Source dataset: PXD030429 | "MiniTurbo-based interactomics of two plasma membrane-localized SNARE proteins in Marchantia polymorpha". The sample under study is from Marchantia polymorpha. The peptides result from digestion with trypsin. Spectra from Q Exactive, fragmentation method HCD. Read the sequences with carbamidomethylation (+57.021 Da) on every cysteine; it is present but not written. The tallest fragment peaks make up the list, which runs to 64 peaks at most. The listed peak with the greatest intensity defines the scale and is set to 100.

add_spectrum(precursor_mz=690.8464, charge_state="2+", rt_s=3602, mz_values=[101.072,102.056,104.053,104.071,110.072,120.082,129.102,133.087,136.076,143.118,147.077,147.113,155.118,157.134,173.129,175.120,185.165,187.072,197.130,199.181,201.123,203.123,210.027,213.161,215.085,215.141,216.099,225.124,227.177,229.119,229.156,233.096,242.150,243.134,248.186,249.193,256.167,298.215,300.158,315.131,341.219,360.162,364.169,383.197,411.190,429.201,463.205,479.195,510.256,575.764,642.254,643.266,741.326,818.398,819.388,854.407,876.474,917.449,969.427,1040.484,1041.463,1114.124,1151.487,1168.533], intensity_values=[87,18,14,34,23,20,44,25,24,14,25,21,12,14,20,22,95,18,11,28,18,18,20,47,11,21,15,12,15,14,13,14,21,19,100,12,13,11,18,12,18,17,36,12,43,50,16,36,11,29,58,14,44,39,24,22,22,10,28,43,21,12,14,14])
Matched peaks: 147.11 (y1 +K) | 364.17 (y3 +CG) | 479.20 (y4 +D) | 642.25 (y5 +Y) | 741.33 (y6 +V) | 854.41 (y7 +L) | 969.43 (y8 +D) | 1040.48 (y9 +A) | 1168.53 (y10 +Q) | 213.16 (b2 +VL) | 341.22 (b3 +Q) | 129.10 (y1-H2O) | 1151.49 (y10-NH3) | 575.76 (y10-H2O++) | 510.26 (b5-NH3) | 185.17 (a2) | 300.16 (internal ADL) | 315.13 (internal QAD) | 101.07 (Imm-Q) | 136.08 (Imm-Y)
Peptide: VLQADLVYDCGK (very strong, 99%)
Mods: only the fixed ones; Elemental formula: C60H97N15O20S; Taxon: Marchantia polymorpha